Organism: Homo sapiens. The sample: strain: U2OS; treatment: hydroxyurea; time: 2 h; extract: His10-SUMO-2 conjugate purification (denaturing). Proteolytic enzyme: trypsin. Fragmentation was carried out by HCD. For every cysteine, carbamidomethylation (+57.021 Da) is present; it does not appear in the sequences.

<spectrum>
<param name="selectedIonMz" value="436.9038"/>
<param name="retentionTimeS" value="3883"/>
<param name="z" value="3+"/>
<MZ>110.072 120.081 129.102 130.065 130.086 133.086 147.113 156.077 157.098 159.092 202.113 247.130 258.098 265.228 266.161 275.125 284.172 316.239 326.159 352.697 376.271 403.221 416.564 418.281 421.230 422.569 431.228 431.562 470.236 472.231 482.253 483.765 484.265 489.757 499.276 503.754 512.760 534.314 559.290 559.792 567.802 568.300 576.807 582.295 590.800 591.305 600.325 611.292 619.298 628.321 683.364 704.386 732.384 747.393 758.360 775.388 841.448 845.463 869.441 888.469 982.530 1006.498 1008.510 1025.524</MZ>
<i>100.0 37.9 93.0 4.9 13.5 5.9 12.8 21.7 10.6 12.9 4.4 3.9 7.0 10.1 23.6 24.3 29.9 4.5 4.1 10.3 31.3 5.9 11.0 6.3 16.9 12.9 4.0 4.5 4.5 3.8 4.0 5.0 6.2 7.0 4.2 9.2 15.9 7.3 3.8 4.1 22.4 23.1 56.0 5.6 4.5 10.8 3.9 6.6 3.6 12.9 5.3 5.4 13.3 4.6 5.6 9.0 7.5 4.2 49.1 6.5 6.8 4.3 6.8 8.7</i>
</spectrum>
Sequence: (+43.01)-LWREFLHHK
Match confidence: 0.99
Next best: n/a
Modified residues: carbamylation on the N-terminus
Formula: C62H89N19O13
Error: +0.6 ppm
Bond coverage: 8 of 8
Source protein: Alpha-2-macroglobulin receptor-associated protein (LRPAP1, P30533)
Location: 172-180
Taxon: Homo sapiens
Ions assigned:
- Imm-H, 110.072
- Imm-F, 120.081
- a1, 129.102
- y1-NH3, 130.086
- y1, 147.113
- b1, 157.098
- Imm-W, 159.092
- internal-HH-CO, 247.130
- y2-H2O, 266.161
- internal-HH, 275.125
- y2, 284.172
- y3-H2O, 403.221
- y3, 421.230
- p-NH3+++, 431.228
- p-NH3+++ iso1, 431.562
- internal-WRE, 472.231
- b3-NH3, 482.253
- y7++, 483.765
- b3, 499.276
- y4, 534.314
- y8-H2O++, 567.802
- y8-NH3++, 568.300
- y8++, 576.807
- a4, 600.325
- b4-NH3, 611.292
- internal-WREF, 619.298
- b4, 628.321
- a5, 747.393
- b5-NH3, 758.360
- b5, 775.388
- b6, 888.469
- b7-NH3, 1008.510
- b7, 1025.524